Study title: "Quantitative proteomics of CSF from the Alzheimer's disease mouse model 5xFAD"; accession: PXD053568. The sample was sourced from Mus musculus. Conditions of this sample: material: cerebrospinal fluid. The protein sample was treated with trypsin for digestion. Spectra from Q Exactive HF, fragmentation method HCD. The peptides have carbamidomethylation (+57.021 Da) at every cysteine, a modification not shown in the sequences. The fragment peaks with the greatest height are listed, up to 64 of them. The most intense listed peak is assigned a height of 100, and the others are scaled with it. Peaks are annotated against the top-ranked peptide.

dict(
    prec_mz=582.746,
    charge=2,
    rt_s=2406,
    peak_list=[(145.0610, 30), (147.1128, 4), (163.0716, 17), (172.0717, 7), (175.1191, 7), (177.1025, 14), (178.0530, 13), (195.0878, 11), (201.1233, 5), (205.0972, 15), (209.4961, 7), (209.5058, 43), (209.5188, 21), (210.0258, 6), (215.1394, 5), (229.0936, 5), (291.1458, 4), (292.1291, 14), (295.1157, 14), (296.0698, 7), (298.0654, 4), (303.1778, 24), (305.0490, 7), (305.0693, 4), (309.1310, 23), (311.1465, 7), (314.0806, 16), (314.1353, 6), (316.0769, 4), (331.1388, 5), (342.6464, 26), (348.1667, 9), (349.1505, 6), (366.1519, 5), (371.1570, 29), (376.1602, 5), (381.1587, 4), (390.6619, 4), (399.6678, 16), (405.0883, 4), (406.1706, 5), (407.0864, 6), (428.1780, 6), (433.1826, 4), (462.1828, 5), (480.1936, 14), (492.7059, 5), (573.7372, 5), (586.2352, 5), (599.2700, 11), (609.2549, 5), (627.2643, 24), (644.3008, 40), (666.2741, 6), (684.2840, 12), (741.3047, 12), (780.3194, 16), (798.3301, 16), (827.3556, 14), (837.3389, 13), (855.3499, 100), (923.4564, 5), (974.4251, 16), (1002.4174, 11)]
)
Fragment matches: 163.0716 (y2 +GS), 195.0878 (b2 +HG), 309.1310 (b4 +GG), 366.1519 (b5 +G), 480.1936 (b7 +GG), 627.2643 (b8 +F), 314.1353 (b8 2+), 684.2840 (b9 +G), 342.6464 (b9 2+), 741.3047 (b10 +G), 371.1570 (b10 2+), 798.3301 (b11 +G), 399.6678 (b11 2+), 855.3499 (b12 +G), 428.1780 (b12 2+), 1002.4174 (b13 +F), 145.0610 (y2-H2O), 292.1291 (y3-H2O), 349.1505 (y4-H2O), 406.1706 (y5-H2O), 462.1828 (b7-H2O), 609.2549 (b8-H2O), 666.2741 (b9-H2O), 780.3194 (b11-H2O), 390.6619 (b11-H2O 2+), 837.3389 (b12-H2O), 492.7059 (b13-H2O 2+), 599.2700 (a8), 827.3556 (a12), 974.4251 (a13), 573.7372 (prec-H2O 2+), 172.0717 (GGG internal), 177.1025 (GF-CO internal), 205.0972 (GF internal), 229.0936 (GGGG internal)
Ranking:
1. HGGGGGGFGGGGFGS: very high
Modifications: none
Molecular formula: C49H65N17O17
Calculated monoisotopic mass: 1163.4744 Da
Matched intensity: 64%
Backbone bonds with an ion: 10 of 14
Residues the ladder does not order: H1-G2, G14-S15